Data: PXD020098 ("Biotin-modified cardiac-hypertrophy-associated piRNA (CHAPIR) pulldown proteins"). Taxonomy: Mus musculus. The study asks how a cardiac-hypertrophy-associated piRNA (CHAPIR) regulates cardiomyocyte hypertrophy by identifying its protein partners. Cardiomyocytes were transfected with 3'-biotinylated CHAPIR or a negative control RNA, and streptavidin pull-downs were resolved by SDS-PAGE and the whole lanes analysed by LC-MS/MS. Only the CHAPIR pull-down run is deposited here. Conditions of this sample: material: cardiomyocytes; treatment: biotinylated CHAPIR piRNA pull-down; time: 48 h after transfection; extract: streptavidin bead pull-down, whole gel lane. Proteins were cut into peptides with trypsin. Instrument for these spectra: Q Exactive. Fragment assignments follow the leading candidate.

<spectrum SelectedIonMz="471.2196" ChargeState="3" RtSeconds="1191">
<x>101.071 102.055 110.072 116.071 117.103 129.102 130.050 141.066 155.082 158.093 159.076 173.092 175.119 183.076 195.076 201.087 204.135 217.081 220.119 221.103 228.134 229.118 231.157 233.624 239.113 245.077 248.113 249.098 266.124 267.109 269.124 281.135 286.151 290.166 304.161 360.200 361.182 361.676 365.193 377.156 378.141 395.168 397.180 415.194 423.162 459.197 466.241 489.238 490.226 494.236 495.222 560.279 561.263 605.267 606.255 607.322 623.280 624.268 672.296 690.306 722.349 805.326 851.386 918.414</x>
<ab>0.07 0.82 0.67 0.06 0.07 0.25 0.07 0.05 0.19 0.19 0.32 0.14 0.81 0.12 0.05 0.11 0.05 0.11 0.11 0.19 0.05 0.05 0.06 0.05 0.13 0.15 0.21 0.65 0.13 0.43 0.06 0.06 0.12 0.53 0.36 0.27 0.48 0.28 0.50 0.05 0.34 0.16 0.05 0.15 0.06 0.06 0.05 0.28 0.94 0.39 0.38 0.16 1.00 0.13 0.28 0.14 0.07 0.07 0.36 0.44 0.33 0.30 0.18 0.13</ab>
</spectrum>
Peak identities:
ion	m/z
y1 +R	175.119
y2 +E	304.161
y3 +E(cam)	490.226
y4 +A	561.263
y4++	281.135
y5 +E	690.306
y6 +D	805.326
y7 +L	918.414
b2 +VQ	228.134
b3 +H	365.193
b4 +E	494.236
b5 +L	607.322
b6 +D	722.349
b6++	361.676
b7 +E	851.386
y1-NH3	158.093
y2-H2O	286.151
y5-H2O	672.296
a4	466.241
internal EA-CO	173.092
internal EA-H2O	183.076
internal EA	201.087
internal DE-CO	217.081
internal LD	229.118
internal HE-CO	239.113
internal DE	245.077
internal HE-H2O	249.098
internal QH	266.124
internal HE	267.109
internal QHE-H2O	377.156
internal QHE	395.168
internal HELD	495.222
Q immonium	101.071
E immonium	102.055
H immonium	110.072
Shortlist:
1. VQHELDEAE(cam)ER	uncertain, 55%
2. VQHELDEAEE(cam)R	outside chance, 20%